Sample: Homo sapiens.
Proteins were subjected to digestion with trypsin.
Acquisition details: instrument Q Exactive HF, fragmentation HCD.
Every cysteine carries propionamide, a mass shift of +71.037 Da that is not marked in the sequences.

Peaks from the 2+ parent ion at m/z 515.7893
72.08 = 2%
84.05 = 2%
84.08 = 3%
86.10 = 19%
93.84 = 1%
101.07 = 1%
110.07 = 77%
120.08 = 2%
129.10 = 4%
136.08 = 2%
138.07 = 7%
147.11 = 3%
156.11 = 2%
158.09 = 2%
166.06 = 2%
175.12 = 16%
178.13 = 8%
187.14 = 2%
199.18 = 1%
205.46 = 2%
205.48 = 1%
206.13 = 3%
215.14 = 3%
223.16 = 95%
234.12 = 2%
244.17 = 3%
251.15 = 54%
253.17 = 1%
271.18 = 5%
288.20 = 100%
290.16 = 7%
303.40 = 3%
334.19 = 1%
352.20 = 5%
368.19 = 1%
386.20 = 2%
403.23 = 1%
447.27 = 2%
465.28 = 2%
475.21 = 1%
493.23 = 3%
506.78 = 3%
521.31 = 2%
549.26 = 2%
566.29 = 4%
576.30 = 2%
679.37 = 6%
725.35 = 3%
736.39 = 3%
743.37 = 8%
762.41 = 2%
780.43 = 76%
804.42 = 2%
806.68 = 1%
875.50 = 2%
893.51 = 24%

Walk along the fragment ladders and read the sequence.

The precursor at m/z 515.7893, charge 2+, has a neutral mass of 1029.564 Da.

y series, read from the C-terminus, starting from water plus a proton (19.018):
y1 175.12: +156.10 = R
y2 288.20: +113.08 = L/I
y3 403.23: +115.03 = D
y4 566.29: +163.06 = Y
y5 679.37: +113.08 = L/I
y6 780.43: +101.06 = T
y7 893.51: +113.08 = L/I
The last y ion falls 137.06 short of MH+, which corresponds to H

From a start of one proton (1.007), the b ions read from the N-terminal end:
b2 251.15: +250.14 = a gap, perhaps H + L/I
b3 352.20: +101.05 = T
b4 465.28: +113.08 = L/I
b6 743.37: +278.09 = a gap, perhaps D + Y, or F + M, or M + M(+15.99)
From: last b ion; to: whole peptide (MH+ - H2O); difference: 269.19 = a gap, perhaps L/I + R

The matched sequence, HITLYDIR, has a theoretical mass of 1029.561 Da. The steps do not tell L from I, so the letters chosen there are not shown by the ladders.

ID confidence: 0.99
Peak identities: 86.10: imm(L/I), 110.07: imm(H), 136.08: imm(Y), 158.09: y1-17, 175.12: y1, 187.14: int IT-28, 215.14: int IT, 223.16: a2, 251.15: b2, 271.18: y2-17, 288.20: y2, 334.19: b3-18, 352.20: b3, 386.20: y3-17, 403.23: y3, 447.27: b4-18, 465.28: b4, 493.23: int TLYD, 506.78: parent-18^2+, 549.26: y4-17, 566.29: y4, 679.37: y5, 743.37: b6, 762.41: y6-18, 780.43: y6, 875.50: y7-18, 893.51: y7